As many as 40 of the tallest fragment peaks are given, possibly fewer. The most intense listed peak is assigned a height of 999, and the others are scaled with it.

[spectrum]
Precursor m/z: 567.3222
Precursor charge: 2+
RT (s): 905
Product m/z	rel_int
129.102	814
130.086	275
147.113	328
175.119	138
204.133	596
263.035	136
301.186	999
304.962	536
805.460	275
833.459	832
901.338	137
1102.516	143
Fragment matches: 301.186 (y3), 833.459 (b7), 129.102 (y1-H2O), 204.133 (y2), 147.113 (y1), 130.086 (y1-NH3)
Leading candidate: LSHRPLEPGK
Assignment confidence: 90%
Modified residues: none
Theoretical neutral mass: 1132.6353 Da
Share of listed intensity explained: 74%
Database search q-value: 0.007
Measured neutral mass: 1132.630 Da

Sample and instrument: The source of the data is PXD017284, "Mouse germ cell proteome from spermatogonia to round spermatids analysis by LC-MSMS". The sample analysed here came from Mus musculus. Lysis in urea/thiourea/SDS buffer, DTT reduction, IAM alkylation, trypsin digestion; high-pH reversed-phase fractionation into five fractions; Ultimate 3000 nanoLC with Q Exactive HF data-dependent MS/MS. Experimental condition: material: male germ cells; fraction: fraction 3. Protein cleavage by trypsin. The measurements used Q Exactive HF as the mass spectrometer and HCD for fragmentation.